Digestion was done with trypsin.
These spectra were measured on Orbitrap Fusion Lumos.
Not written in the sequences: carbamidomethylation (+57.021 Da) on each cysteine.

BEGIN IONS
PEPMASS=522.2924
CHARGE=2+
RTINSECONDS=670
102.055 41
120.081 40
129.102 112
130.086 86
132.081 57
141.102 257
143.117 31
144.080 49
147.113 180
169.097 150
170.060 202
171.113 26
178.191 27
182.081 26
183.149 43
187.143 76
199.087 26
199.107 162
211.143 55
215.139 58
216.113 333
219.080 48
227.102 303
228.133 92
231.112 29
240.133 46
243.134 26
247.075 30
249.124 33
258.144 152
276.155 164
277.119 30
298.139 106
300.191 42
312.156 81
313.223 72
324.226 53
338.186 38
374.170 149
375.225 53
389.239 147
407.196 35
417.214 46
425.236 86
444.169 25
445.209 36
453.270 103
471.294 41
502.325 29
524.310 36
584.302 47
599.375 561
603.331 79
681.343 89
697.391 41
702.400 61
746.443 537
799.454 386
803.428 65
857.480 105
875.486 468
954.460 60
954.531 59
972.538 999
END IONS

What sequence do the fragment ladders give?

The uncharged mass of the precursor at m/z 522.2924 (2+) is 1042.570 Da.

y-ion series, C-terminus onward, starting at 19.018 (water plus a proton):
y1 147.113: +128.095 = K
y2 276.155: +129.042 = E
y3 389.239: +113.084 = L/I
y4 502.325: +113.086 = L/I
y5 599.375: +97.050 = P
y6 746.443: +147.068 = F
y7 875.486: +129.043 = E
y8 972.538: +97.052 = P
From the last y ion up to MH+: 71.04 = A

b series from the N-terminal end, starting value H+ (1.007):
b2 169.097: +168.090 = a gap that may be A + P (this step gives no order)
b3 298.139: +129.042 = E
b4 445.209: +147.070 = F

Matched peptide: APEFPILEK. Calculated mass: 1042.570 Da. Telling L from I takes more than these masses.

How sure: 0.99
Ion assignments: 147.113 (y_1), 276.155 (y_2), 389.239 (y_3), 502.325 (y_4), 599.375 (y_5), 300.191 (y_5++), 746.443 (y_6), 875.486 (y_7), 972.538 (y_8), 169.097 (b_2), 298.139 (b_3), 445.209 (b_4), 129.102 (y_1-H2O), 130.086 (y_1-NH3), 258.144 (y_2-H2O), 857.480 (y_7-H2O), 954.531 (y_8-H2O), 141.102 (a_2), 417.214 (a_4), 183.149 (int(PI-CO)), 199.107 (int(PE-CO)), 211.143 (int(PI)), 215.139 (int(LE-CO)), 227.102 (int(PE)), 243.134 (int(LE)), 249.124 (int(EF-CO)), 277.119 (int(EF)), 324.226 (int(PIL)), 374.170 (int(PEF)), 453.270 (int(PILE)), 471.294 (int(FPIL)), 697.391 (int(PEFPIL)), 102.055 (immonium E), 120.081 (immonium F)